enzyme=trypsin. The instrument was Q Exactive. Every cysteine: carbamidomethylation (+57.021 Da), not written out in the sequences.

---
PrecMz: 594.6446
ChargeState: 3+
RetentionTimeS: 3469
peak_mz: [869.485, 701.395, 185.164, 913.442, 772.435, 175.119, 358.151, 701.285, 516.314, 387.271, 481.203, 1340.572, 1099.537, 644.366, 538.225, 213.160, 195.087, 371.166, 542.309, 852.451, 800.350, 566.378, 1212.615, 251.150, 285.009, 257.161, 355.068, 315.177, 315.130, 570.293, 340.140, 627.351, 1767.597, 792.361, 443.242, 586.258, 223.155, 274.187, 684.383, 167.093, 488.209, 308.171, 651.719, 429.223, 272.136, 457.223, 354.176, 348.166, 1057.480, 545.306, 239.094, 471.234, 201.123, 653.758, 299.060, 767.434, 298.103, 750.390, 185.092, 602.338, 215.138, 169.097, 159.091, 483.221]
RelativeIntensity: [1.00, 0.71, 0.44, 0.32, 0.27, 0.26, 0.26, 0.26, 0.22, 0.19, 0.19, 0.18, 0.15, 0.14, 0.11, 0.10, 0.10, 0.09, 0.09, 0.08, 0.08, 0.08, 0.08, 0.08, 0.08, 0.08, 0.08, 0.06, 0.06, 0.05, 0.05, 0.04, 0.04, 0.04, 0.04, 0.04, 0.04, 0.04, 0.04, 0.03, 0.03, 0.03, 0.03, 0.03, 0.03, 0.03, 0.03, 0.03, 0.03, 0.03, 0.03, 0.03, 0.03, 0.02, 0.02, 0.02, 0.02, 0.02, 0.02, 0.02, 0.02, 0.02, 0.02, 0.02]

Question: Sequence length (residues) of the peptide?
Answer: Residues: 16.

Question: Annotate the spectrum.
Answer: [(167.093, "int(GH-28)"), (169.097, "int(PA)"), (175.119, "y1"), (185.164, "a2"), (195.087, "int(GH)"), (213.160, "b2"), (223.155, "int(HL-28)"), (251.150, "int(HL)"), (257.161, "y2-17"), (274.187, "y2"), (308.171, "int(GHL)"), (315.130, "int(GQE)"), (354.176, "int(PAGQ)"), (358.151, "int(YGH)"), (387.271, "y3"), (457.223, "b8^2+"), (471.234, "int(YGHL)"), (481.203, "int(HLDD)"), (483.221, "int(PAGQE)"), (516.314, "y4"), (627.351, "y5-17"), (644.366, "y5"), (701.395, "y6"), (772.435, "y7"), (852.451, "y8-17"), (869.485, "y8"), (913.442, "b8"), (1099.537, "y10"), (1212.615, "y11")]

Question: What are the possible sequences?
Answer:
1) IVYGHLDDPAGQEIVR (almost certain, 99%)

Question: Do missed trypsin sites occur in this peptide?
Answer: No site was missed.

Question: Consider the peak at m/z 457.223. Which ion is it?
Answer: m/z 457.223 is due to b8^2+, that is, the first 8 residues (IVYGHLDD), charge 2+.